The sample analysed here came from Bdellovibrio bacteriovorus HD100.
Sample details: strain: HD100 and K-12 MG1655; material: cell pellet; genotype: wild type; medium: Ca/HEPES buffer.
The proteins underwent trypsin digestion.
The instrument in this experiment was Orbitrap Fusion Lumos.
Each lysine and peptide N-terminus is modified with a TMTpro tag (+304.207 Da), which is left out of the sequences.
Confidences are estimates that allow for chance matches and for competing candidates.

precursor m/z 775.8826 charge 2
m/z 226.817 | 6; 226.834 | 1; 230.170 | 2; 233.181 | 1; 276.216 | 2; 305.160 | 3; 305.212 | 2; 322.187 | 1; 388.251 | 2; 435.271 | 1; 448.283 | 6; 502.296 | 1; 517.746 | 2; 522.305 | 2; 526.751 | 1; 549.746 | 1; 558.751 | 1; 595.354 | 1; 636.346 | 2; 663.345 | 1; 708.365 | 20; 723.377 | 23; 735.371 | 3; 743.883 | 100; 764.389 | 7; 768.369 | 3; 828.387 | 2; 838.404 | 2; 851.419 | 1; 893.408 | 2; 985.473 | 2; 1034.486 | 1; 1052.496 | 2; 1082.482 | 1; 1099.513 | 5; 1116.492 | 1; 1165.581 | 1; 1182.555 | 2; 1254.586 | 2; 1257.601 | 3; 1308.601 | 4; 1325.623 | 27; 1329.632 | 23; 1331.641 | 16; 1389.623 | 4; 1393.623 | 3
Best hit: M[Oxidation]NFDSNSLFR, 0.99
Mods: oxidation on M1
Monoisotopic mass: 1549.7520 Da
Error: -0.9 ppm
Matched intensity: 53%
Bond coverage: 8 of 9
Protein match: Succinate--CoA ligase [ADP-forming] subunit beta (sucC, Q6MGW1)
Location: 216-225
Species: Bdellovibrio bacteriovorus
Observed mass: 1549.751 Da
Interpreted peaks: 305.160 (y2-NH3), 305.212 (whole tag), 322.187 (y2), 435.271 (y3), 502.296 (b2-CH4SO), 522.305 (y4), 636.346 (y5), 723.377 (y6), 743.883 (parent-CH4SO²⁺), 764.389 (b4-CH4SO), 828.387 (b4), 838.404 (y7), 851.419 (b5-CH4SO), 985.473 (y8), 1052.496 (b7-CH4SO), 1082.482 (y9-NH3), 1099.513 (y9), 1116.492 (b7), 1165.581 (b8-CH4SO)